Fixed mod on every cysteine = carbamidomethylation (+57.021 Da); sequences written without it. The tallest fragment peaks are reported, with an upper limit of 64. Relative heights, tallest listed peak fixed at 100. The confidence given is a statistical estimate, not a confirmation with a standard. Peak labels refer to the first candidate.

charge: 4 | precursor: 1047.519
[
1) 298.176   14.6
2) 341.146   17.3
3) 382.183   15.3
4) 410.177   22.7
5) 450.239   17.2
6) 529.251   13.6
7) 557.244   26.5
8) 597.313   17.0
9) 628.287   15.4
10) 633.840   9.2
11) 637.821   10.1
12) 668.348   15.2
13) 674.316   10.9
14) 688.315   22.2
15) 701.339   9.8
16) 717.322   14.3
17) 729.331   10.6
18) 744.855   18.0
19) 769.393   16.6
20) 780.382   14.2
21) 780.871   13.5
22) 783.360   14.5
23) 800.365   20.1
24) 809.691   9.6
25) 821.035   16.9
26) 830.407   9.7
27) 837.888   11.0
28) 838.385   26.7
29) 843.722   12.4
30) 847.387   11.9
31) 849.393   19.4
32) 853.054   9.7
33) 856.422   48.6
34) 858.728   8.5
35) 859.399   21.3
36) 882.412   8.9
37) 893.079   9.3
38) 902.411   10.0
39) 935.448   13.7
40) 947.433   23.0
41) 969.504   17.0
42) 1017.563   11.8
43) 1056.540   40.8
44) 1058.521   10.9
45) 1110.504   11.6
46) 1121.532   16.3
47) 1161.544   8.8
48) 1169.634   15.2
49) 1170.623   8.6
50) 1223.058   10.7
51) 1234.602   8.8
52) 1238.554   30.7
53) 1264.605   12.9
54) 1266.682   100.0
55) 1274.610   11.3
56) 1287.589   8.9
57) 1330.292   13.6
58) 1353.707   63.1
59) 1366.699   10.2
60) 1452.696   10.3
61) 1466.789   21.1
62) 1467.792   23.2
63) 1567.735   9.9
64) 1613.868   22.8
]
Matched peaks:
450.24 y4
597.31 y5
668.35 y6
769.39 y7
856.42 y8
969.50 y9
1056.54 y10
1169.63 y11
1266.68 y12
633.84 y12++
1353.71 y13
1466.79 y14
1613.87 y15
410.18 b4
557.24 b5
628.29 b6
729.33 b7
800.37 b8
947.43 b9
1110.50 b10
1238.55 b11
688.32 b12++
744.86 b13++
780.38 b14++
837.89 b15++
821.04 b22+++
1287.59 b23++
858.73 b23+++
1452.70 b26-NH3++
382.18 a4
529.25 a5
701.34 a7
298.18 internal LSP
1467.79 y14 isotope
Putative peptide: ANSHFATAFYQHLADSKNNNDNIFLSPLSISTAFAMTK
Confidence in the match: firm
Mods: none; Formula: C187H280N50O58S; Theoretical neutral mass: 4186.0218 Da; Explained intensity: 67%; Taxon: Bos taurus; Precursor neutral mass: 4186.047 Da; Residues the ladder does not order: A1-H4, S16-N22, A35-K38

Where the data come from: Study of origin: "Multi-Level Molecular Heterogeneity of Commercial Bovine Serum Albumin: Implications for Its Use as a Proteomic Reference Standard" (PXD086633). The origin of the sample is Bos taurus. Proteolytic enzyme: trypsin. The measurements used Q Exactive as the mass spectrometer and HCD for fragmentation.